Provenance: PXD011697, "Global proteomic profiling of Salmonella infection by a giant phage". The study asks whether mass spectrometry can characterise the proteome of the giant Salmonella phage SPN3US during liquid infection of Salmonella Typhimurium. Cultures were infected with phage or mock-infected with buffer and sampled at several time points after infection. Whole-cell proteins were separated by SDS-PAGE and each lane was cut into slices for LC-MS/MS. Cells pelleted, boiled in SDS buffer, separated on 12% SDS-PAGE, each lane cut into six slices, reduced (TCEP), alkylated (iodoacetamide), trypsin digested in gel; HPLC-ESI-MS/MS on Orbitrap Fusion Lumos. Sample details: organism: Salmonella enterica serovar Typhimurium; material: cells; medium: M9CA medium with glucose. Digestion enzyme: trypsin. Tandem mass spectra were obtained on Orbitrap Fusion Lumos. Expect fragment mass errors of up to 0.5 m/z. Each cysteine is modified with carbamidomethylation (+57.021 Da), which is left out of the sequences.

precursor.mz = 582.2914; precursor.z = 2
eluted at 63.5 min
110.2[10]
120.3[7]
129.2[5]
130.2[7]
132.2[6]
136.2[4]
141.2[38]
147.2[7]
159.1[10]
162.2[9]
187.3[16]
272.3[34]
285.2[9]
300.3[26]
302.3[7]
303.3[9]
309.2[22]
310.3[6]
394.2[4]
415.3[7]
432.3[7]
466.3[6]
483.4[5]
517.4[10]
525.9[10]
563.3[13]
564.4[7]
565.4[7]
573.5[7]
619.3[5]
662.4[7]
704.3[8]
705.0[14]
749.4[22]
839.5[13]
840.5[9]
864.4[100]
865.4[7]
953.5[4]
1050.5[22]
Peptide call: LWDSVMEGVK
Est. probability: 99%
PTMs: none
Formula: C52H82N12O16S
Bond coverage: 8 of 9
Neutral mass: 1162.568 Da
Order not shown by the fragments: G8-V9
Peak labels:
  129.2 y1-18
  130.2 y1-17
  147.2 y1
  159.1 W immonium
  272.3 a2
  285.2 y3-18
  300.3 b2
  303.3 y3
  432.3 y4
  525.9 y9^2+
  563.3 y5
  662.4 y6
  704.3 a6
  749.4 y7
  864.4 y8
  865.4 y8 13C
  1050.5 y9